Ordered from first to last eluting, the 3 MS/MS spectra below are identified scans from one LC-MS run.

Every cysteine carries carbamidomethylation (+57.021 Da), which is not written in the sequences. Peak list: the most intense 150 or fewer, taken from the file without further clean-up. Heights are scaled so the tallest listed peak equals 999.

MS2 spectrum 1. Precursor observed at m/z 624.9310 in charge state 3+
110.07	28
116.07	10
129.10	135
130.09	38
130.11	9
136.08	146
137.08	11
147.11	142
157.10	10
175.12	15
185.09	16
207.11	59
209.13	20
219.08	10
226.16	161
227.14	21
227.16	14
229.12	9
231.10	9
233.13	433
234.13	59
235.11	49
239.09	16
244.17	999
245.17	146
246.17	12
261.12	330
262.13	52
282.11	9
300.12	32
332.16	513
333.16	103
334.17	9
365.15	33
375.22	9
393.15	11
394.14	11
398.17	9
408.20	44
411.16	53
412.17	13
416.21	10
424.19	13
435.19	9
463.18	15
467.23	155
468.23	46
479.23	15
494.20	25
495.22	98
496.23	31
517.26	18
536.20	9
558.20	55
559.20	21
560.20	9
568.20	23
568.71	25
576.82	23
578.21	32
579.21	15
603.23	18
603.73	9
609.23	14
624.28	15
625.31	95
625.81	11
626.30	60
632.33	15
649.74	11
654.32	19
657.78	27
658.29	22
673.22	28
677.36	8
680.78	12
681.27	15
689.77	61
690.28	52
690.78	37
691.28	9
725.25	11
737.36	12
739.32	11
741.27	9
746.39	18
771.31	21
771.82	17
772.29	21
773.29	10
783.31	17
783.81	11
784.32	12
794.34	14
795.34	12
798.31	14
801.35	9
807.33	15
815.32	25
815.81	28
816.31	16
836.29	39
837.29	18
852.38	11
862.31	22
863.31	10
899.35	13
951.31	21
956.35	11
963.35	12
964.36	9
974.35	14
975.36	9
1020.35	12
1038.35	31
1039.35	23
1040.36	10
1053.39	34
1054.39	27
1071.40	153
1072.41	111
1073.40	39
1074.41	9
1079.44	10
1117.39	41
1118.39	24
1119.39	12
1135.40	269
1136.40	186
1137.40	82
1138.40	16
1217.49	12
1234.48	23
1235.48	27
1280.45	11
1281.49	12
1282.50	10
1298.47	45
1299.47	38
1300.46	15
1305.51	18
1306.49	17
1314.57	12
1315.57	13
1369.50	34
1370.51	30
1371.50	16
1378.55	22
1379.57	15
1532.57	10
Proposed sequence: PYAYPSDYDM[+15.9949]HTGDPK (99%)
Fragment annotation:
ion	m/z
H immonium	110.07
y1-H2O	129.10
y1-NH3	130.09
y1-H2O M+1	130.11
Y immonium	136.08
Y immonium M+1	137.08
y1	147.11
internal-PS-CO	157.10
internal-PS	185.09
internal-YA-CO	207.11
y2-H2O	226.16
y2-NH3	227.14
y2-H2O M+1	227.16
a2	233.13
a2 M+1	234.13
internal-YA	235.11
y2	244.17
y2 M+1	245.17
y2 M+2	246.17
b2	261.12
b2 M+1	262.13
internal-PSD-H2O	282.11
internal-PSD	300.12
b3	332.16
b3 M+1	333.16
b3 M+2	334.17
internal-YAY	398.17
internal-HTGD	411.16
internal-HTGD M+1	412.17
y4	416.21
internal-YPSD	463.18
a4	467.23
a4 M+1	468.23
b4	495.22
b4 M+1	496.23
y5	517.26
internal-PSDYD	578.21
internal-PSDYD M+1	579.21
y6	654.32
y12-CH4SO(2+)	657.78
y12-CH4SO(2+) M+1	658.29
y12-H2O(2+)	680.78
y12-NH3(2+)	681.27
y12(2+)	689.77
y12(2+) M+1	690.28
y12(2+) M+2	690.78
y12(2+) M+3	691.28
internal-PSDYDM[+15.9949]	725.25
y7-CH4SO	737.36
y13-CH4SO(2+)	739.32
y13(2+)	771.31
y13(2+) M+1	771.82
b7	794.34
b7 M+1	795.34
y14-NH3(2+)	798.31
y7	801.35
b14(2+)	815.32
b14(2+) M+1	815.81
b14(2+) M+2	816.31
y8-CH4SO	852.38
y8-NH3	899.35
y9	1079.44
y11	1281.49
y11 M+1	1282.50
y12-CH4SO	1314.57
y12-CH4SO M+1	1315.57
y12	1378.55

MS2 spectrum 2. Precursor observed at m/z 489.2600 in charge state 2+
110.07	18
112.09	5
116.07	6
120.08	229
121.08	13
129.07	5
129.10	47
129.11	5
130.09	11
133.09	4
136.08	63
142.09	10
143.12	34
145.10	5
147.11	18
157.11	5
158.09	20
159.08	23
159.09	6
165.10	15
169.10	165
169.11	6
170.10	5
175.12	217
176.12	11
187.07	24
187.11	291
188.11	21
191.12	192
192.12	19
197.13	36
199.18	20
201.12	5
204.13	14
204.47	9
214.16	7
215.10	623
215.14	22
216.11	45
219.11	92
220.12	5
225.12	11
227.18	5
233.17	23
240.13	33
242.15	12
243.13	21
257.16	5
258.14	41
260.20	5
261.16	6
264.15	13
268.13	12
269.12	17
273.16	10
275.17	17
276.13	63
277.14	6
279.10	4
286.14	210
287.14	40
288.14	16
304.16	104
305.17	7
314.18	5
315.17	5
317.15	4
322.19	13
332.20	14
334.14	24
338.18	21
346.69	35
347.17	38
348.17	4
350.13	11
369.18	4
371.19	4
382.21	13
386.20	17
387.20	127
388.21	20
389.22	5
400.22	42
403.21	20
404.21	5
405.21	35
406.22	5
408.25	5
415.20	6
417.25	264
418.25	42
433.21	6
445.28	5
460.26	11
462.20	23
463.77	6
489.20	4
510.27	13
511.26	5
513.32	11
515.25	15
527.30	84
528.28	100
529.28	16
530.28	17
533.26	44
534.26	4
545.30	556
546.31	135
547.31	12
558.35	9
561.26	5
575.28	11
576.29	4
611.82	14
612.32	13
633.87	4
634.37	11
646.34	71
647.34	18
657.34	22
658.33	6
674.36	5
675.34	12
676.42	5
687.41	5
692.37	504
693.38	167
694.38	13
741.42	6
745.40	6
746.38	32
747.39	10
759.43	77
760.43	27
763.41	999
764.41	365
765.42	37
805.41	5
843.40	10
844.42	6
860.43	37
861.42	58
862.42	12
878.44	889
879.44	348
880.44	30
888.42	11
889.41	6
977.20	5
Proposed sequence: VDAFQLER (90%)
Fragment annotation:
ion	m/z
R-NH3 immonium	112.09
F immonium	120.08
F immonium M+1	121.08
R immonium	129.11
y1-H2O	157.11
y1-NH3	158.09
internal-DA-CO	159.08
y1	175.12
y1 M+1	176.12
internal-DA	187.07
a2	187.11
a2 M+1	188.11
internal-AF-CO	191.12
internal-AF-CO M+1	192.12
internal-QL-CO	214.16
b2	215.10
internal-LE-CO	215.14
b2 M+1	216.11
internal-AF	219.11
internal-AF M+1	220.12
internal-LE-H2O	225.12
internal-QL	242.15
internal-LE	243.13
a3	258.14
y4-H2O(2+)	264.15
b3-H2O	268.13
y4(2+)	273.16
internal-FQ	276.13
internal-FQ M+1	277.14
b3	286.14
y2-NH3	287.14
y2	304.16
y2 M+1	305.17
internal-DAF	334.14
y5-NH3(2+)	338.18
y5(2+)	346.69
internal-AFQ	347.17
internal-AFQ M+1	348.17
internal-QLE	371.19
y6(2+)	382.21
internal-FQL	389.22
y3-NH3	400.22
a4	405.21
a4 M+1	406.22
b4-H2O	415.20
y3	417.25
y3 M+1	418.25
b4	433.21
internal-AFQL	460.26
internal-DAFQ	462.20
y4-H2O	527.30
y4-NH3	528.28
y4-NH3 M+1	529.28
y4	545.30
y4 M+1	546.31
y5-NH3	675.34
y5	692.37
y5 M+1	693.38
y5 M+2	694.38
y6-H2O	745.40
y6-NH3	746.38
y6-NH3 M+1	747.39
y6	763.41
y6 M+1	764.41
y6 M+2	765.42
y7-H2O	860.43
y7-NH3	861.42
y7-NH3 M+1	862.42
y7	878.44
y7 M+1	879.44
y7 M+2	880.44

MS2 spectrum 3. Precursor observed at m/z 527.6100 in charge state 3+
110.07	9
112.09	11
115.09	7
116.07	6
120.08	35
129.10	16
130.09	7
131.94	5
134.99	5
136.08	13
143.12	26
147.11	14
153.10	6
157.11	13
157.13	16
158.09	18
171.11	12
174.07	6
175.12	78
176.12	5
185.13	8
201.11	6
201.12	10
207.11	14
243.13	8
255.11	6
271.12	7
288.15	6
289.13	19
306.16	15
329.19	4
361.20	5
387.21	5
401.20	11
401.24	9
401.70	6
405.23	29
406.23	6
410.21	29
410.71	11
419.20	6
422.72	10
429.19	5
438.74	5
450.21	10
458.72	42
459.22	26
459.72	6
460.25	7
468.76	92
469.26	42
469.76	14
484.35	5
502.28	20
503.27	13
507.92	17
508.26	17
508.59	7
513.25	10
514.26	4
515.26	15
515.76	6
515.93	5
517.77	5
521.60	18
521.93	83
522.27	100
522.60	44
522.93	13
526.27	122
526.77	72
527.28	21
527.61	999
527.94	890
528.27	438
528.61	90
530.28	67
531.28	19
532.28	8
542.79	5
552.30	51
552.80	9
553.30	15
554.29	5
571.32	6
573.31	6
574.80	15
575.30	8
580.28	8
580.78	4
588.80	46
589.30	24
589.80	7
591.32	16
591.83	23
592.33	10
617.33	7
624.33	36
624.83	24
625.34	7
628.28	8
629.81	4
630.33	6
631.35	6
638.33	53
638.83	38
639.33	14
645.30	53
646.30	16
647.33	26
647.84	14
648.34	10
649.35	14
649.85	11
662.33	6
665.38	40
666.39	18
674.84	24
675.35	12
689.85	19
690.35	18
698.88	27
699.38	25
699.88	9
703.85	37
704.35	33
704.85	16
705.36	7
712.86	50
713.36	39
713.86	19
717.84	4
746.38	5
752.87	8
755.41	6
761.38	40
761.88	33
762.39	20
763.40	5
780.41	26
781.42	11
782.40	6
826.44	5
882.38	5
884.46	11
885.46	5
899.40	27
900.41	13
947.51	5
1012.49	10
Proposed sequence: RMLEDRDLFVMR (90%)
Fragment annotation:
ion	m/z
R-NH3 immonium	112.09
F immonium	120.08
y1-H2O	157.11
y1-NH3	158.09
y1	175.12
y1 M+1	176.12
b3(2+)	201.12
b2-NH3	271.12
b2	288.15
y2-NH3	289.13
y2	306.16
b6(2+)	401.20
b3	401.24
b6(2+) M+1	401.70
y3	405.23
y3 M+1	406.23
b7-NH3(2+)	450.21
b7(2+)	458.72
b7(2+) M+1	459.22
b7(2+) M+2	459.72
y7-NH3(2+)	460.25
y7(2+)	468.76
y7(2+) M+1	469.26
y7(2+) M+2	469.76
a4	502.28
b4-NH3	513.25
internal-LEDR	514.26
b8(2+)	515.26
b8(2+) M+1	515.76
precursor-H2O(3+)	521.60
precursor-NH3(3+)	521.93
precursor-NH3(3+) M+1	522.27
precursor-NH3(3+) M+2	522.60
precursor-NH3(3+) M+3	522.93
precursor(3+)	527.61
precursor(3+) M+1	527.94
precursor(3+) M+2	528.27
precursor(3+) M+3	528.61
b4	530.28
b4 M+1	531.28
y4	552.30
y4 M+1	553.30
b9-NH3(2+)	580.28
b9-NH3(2+) M+1	580.78
b9(2+)	588.80
b9(2+) M+1	589.30
b9(2+) M+2	589.80
b5-NH3	628.28
b10-NH3(2+)	629.81
b10(2+)	638.33
b10(2+) M+1	638.83
b10(2+) M+2	639.33
b5	645.30
b5 M+1	646.30
y10(2+)	647.33
y10(2+) M+1	647.84
y10(2+) M+2	648.34
y5	665.38
y5 M+1	666.39
b11(2+)	703.85
b11(2+) M+1	704.35
b11(2+) M+2	704.85
b11(2+) M+3	705.36
y11(2+)	712.86
y11(2+) M+1	713.36
y11(2+) M+2	713.86
y6	780.41
y6 M+1	781.42
b7-NH3	899.40
b7-NH3 M+1	900.41
b8-NH3	1012.49

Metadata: Organism(s): Homo sapiens. Which fragmentation method? HCD.